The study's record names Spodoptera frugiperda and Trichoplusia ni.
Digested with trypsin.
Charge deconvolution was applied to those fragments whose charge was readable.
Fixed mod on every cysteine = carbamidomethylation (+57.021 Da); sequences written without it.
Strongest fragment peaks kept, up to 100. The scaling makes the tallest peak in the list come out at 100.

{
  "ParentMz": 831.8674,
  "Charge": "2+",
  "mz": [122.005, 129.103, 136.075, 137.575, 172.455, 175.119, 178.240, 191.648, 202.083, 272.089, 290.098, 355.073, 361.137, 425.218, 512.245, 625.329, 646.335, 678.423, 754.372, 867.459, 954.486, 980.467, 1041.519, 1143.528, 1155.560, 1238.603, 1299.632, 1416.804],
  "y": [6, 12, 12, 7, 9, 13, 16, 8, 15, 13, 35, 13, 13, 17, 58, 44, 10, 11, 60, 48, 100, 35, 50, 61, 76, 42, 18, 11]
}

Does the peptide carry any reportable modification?
Yes, it bears oxidation on M5.

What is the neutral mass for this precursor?
1661.720 Da, which is the difference m/z − 1.00728 multiplied by 2.

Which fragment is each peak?
mz,ion
175.119,y1 +R
425.218,y3 +SY
512.245,y4 +S
625.329,y5 +I
754.372,y6 +E
867.459,y7 +I
954.486,y8 +S
1041.519,y9 +S
1155.560,y10 +N
290.098,b3 +SSD
361.137,b4 +A
1238.603,y11-CH4SO
272.089,b3-H2O
202.083,internal NS
136.075,immonium Y

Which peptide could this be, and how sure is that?
SSDAM[Oxidation]NSSIEISSYR
Match confidence: 99%

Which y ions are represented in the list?
y1, y3, y4, y5, y6, y7, y8, y9 and y10.

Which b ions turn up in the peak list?
b3 and b4.

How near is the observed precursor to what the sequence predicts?
The calculated m/z is 831.8674, so the error is 0.0 ppm.

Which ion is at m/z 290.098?
m/z: 290.098 | Ion: b3 | Description: the first 3 residues (SSD), charge 1+